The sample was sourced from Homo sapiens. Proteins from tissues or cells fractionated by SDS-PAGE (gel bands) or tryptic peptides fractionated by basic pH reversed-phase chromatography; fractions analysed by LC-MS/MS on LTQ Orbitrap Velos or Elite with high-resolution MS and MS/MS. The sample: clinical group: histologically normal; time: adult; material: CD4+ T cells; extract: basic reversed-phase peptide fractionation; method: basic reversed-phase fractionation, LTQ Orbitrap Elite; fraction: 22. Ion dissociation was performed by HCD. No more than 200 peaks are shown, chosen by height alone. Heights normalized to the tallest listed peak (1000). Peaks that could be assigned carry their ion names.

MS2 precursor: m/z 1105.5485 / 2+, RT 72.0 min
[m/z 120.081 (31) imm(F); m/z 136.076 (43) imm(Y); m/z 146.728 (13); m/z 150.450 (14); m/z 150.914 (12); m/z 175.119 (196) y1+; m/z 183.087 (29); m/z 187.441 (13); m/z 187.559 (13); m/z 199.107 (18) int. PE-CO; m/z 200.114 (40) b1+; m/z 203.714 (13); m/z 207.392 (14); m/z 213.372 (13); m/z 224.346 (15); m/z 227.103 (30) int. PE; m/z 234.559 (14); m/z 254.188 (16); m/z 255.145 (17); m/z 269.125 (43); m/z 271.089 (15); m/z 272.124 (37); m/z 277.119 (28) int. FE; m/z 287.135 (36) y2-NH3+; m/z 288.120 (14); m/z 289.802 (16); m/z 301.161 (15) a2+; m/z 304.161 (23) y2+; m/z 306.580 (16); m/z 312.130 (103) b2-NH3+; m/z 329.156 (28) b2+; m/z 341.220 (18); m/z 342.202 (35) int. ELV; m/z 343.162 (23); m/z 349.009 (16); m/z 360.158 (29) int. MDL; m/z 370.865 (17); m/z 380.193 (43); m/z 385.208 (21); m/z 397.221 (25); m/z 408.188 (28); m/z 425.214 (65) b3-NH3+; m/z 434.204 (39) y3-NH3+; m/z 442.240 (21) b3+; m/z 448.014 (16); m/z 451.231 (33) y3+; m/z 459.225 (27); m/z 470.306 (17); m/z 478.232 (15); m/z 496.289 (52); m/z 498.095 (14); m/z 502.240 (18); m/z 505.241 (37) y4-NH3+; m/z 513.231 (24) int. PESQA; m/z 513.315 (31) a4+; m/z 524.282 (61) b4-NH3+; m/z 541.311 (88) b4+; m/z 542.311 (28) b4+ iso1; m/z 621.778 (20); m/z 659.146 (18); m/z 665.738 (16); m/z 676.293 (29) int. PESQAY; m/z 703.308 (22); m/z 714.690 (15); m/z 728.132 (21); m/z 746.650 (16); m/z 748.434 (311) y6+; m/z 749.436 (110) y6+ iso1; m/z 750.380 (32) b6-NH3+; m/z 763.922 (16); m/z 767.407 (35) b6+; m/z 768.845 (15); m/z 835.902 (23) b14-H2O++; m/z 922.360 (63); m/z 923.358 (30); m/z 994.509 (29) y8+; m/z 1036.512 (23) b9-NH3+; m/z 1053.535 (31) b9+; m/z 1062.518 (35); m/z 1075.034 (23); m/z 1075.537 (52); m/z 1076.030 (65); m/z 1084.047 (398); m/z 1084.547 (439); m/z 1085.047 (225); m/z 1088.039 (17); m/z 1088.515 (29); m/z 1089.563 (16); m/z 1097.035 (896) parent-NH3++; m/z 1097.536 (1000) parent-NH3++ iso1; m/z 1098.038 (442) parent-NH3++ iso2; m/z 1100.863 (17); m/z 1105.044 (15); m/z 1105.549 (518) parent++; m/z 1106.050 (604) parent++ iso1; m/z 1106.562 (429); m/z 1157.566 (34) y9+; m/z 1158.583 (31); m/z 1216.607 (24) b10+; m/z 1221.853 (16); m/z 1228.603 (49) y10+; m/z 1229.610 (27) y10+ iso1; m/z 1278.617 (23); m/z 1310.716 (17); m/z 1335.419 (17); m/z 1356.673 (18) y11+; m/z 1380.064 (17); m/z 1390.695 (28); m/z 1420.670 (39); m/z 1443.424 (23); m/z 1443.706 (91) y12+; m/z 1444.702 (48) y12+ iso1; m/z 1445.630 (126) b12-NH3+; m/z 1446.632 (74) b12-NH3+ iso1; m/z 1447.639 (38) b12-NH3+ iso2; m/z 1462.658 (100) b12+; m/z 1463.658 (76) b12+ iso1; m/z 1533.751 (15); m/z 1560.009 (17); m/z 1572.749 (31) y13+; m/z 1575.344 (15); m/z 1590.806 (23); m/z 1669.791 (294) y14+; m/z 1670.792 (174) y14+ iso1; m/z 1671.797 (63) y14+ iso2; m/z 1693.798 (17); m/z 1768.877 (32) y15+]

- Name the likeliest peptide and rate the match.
  * [Carbamyl]-RELVPESQAYMDLLAFER, 0.99

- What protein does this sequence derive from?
  SWI/SNF-related matrix-associated actin-dependent regulator of chromatin subfamily D member 1 (SMARCD1, Q96GM5), residues 138 to 155 (not unique: other genes encoding it, 2).

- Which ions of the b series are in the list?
  b1, b2, b3, b4, b6, b9, b10 and b12.

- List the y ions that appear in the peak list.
  y1, y2, y3, y6, y8, y9, y10, y11, y12, y13, y14 and y15.